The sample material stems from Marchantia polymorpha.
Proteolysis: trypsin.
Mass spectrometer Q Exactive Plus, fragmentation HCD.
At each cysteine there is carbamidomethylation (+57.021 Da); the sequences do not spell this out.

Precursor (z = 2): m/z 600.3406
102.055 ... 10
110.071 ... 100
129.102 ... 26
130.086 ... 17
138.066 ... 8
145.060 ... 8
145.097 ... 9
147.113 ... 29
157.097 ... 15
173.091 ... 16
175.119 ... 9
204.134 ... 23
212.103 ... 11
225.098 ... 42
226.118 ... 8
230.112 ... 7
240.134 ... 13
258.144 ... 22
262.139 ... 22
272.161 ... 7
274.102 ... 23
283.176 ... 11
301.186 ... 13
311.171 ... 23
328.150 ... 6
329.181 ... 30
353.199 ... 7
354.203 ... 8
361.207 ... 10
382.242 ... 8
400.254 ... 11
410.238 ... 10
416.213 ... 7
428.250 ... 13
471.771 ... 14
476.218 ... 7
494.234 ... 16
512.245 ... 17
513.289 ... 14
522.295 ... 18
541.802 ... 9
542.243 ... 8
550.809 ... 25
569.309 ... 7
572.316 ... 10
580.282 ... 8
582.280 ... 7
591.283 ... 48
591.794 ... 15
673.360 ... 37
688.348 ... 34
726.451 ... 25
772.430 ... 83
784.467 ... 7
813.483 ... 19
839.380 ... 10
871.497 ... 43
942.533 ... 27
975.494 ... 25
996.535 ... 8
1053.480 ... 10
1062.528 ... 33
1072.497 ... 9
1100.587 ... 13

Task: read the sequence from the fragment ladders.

The precursor m/z of 600.3406 at charge 2+ translates to a neutral mass of 1198.667 Da.

We read the y series from the C-terminus, starting from water plus a proton (19.018):
y1 147.113: +128.095 = K
y2 204.134: +57.021 = G
y4 416.213: +212.079 = tentatively D + P, order unknown
y5 572.316: +156.103 = R
y6 673.360: +101.044 = T
y7 772.430: +99.070 = V
y8 871.497: +99.067 = V
y9 942.533: +71.036 = A
Whole peptide (MH+) minus the last y ion: 257.14 = tentatively E + K, or R + T, order unknown

b series, N-terminal end first, starting from the mass of a proton (1.007):
b ion 157.097: +156.090 = tentatively R, or G + V, order unknown
b ion 258.144: +101.047 = T
b ion 329.181: +71.037 = A
b ion 428.250: +99.069 = V
b ion 784.467: +356.217 = an unassigned stretch

Combined: <156.090>TAVVTR<212.079>GK. These steps give only the mass of each gap.

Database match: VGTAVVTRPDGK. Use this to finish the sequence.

The gap of 156.090 is VG, calculated 156.090.
The gap of 212.079 is PD, calculated 212.080.
Total: 1198.667 Da calculated, 1198.667 Da from the precursor.

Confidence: 0.99
Interpreted peaks: 147.113 -> y1; 204.134 -> y2; 416.213 -> y4; 572.316 -> y5; 673.360 -> y6; 772.430 -> y7; 871.497 -> y8; 942.533 -> y9; 471.771 -> y9(2+); 522.295 -> y10(2+); 550.809 -> y11(2+); 157.097 -> b2; 258.144 -> b3; 329.181 -> b4; 428.250 -> b5; 784.467 -> b8; 130.086 -> y1-17; 513.289 -> y10-18(2+); 541.802 -> y11-18(2+); 240.134 -> b3-18; 311.171 -> b4-18; 410.238 -> b5-18; 129.102 -> a2; 301.186 -> a4; 400.254 -> a5; 145.097 -> internal-TA-28; 173.091 -> internal-TA; 212.103 -> internal-GTA-18; 230.112 -> internal-GTA; 272.161 -> internal-TAV
Probable co-eluting peptide: HSSSLPTEVDK [z=2] - 225.098 -> b2; 262.139 -> y2; 361.207 -> y3; 512.245 -> b5; 688.348 -> y6; 975.494 -> y9; 1053.480 -> b10; 1062.528 -> y10